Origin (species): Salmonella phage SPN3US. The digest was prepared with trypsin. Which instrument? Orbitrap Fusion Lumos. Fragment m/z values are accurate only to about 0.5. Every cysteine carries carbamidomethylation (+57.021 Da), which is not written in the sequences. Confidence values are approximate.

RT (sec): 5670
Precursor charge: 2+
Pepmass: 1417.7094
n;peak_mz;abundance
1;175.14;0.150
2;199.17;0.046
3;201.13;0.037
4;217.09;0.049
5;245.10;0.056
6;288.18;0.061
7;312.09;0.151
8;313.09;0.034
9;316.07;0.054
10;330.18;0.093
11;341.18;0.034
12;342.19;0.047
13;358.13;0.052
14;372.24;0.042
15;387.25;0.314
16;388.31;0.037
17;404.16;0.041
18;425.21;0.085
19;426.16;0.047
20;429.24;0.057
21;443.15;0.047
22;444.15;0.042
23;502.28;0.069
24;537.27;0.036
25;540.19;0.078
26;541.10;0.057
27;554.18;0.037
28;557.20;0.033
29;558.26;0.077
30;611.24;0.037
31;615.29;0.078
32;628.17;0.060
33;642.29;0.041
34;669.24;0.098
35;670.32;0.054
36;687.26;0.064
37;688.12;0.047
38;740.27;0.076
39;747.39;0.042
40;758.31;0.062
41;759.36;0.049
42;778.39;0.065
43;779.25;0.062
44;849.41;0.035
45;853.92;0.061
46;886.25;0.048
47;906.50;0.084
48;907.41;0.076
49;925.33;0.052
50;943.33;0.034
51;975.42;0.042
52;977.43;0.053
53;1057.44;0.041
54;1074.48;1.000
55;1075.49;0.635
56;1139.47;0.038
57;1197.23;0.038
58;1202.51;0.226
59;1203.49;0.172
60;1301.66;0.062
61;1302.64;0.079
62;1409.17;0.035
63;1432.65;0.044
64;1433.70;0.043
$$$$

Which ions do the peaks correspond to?
ion	m/z
y1 +R	175.14
y2 +L	288.18
y3 +V	387.25
y4 +D	502.28
y5 +L	615.29
y6 +Y	778.39
y7 +A	849.41
y8 +G	906.50
y9 +A	977.43
y10 +P	1074.48
y11 +K	1202.51
y12 +V	1301.66
b2 +ES	217.09
b3 +L	330.18
b4 +L	443.15
b5 +D	558.26
b6 +E	687.26
b7 +A	758.31
b8 +Q	886.25
b9 +G	943.33
y10-NH3	1057.44
b2-H2O	199.17
b3-H2O	312.09
b4-H2O	425.21
b5-H2O	540.19
b6-H2O	669.24
b7-H2O	740.27
b9-H2O	925.33
y3 M+1	388.31
b6-H2O M+1	670.32
y10 M+1	1075.49
y11 M+1	1203.49

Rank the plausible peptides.
ESLLDEAQGADCLMVKPAGAYLDVLR, firm

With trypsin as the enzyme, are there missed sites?
None present.

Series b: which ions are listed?
b2, b3, b4, b5, b6, b7, b8 and b9.